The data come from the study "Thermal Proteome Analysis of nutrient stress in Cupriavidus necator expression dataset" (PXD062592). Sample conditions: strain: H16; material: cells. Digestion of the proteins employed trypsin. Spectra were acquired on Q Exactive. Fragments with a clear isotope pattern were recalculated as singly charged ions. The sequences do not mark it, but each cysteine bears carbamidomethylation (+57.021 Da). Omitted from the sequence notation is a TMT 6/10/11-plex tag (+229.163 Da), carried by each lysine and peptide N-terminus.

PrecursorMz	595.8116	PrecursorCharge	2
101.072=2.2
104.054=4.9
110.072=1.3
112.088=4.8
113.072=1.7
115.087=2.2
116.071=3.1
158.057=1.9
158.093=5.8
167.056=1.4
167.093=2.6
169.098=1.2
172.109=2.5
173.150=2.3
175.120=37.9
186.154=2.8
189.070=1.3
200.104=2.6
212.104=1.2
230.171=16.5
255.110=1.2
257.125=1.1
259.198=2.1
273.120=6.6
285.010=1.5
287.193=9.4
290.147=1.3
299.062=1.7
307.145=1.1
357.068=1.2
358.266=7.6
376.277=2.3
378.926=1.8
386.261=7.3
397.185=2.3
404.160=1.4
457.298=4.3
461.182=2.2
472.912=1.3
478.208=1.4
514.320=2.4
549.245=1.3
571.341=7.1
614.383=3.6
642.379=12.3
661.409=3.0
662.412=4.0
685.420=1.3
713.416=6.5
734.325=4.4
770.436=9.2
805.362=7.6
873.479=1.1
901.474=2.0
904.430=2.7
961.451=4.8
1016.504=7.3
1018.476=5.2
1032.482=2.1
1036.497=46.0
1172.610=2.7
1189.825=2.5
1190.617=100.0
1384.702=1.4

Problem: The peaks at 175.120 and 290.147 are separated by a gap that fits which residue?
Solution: A gap of 115.027 fits aspartate (D), residue mass 115.027.

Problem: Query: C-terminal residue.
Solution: Arginine (R).

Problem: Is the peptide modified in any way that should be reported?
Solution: The answer is no.

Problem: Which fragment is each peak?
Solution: 104.054 = M immonium, 112.088 = R-NH3 immonium, 158.093 = y(1)-NH3, 175.120 = y(1), 200.104 = GAA internal, 230.171 = whole tag, 257.125 = AGGA internal, 259.198 = a(1), 273.120 = y(2)-NH3, 287.193 = b(1), 290.147 = y(2), 358.266 = a(2), 386.261 = b(2), 404.160 = y(3)-NH3, 457.298 = b(3), 461.182 = y(4)-NH3, 478.208 = y(4), 514.320 = b(4), 549.245 = y(5), 571.341 = b(5), 614.383 = a(6), 642.379 = b(6), 685.420 = a(7), 713.416 = b(7), 734.325 = y(8), 770.436 = b(8), 805.362 = y(9), 873.479 = a(9), 901.474 = b(9), 904.430 = y(10), 1016.504 = b(10), 1190.617 = prec

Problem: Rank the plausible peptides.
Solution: GVAGGAAGMDR
Est. probability: 99%

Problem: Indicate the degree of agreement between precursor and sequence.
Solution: Calc. m/z 595.8111, error +0.8 ppm.

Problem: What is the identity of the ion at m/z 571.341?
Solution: The ion b(5) gives the peak at m/z 571.341; it corresponds to the first 5 residues (GVAGG), charge 1+.